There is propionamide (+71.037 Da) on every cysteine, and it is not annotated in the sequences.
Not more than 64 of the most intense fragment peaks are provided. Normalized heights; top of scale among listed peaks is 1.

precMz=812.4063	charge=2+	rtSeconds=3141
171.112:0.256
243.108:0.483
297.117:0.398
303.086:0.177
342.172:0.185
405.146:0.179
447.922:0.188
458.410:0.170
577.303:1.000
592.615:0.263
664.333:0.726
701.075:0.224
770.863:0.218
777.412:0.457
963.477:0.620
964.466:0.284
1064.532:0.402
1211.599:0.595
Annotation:
577.303 y5
664.333 y6 +S
777.412 y7 +I
963.477 y9 +GE
1064.532 y10 +T
1211.599 y11 +F
171.112 b2 +VA
342.172 b4 +NG
243.108 internal ANG
405.146 internal SP(ox)GM(ox)
Proposed sequence: VANGAFTGEISP(ox)GM(ox)IK
Assignment confidence: favoured

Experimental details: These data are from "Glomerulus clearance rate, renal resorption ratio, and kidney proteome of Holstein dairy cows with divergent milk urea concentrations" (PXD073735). The sample was taken from Bos taurus. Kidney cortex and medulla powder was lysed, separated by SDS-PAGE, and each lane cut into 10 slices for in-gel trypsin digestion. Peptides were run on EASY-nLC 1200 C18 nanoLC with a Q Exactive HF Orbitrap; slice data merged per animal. Conditions of this sample: strain: German Holstein; material: kidney cortex and medulla; medium: total mixed ration, 15% crude protein. Peptides were generated by digestion with trypsin. The mass spectrometer was Q Exactive HF.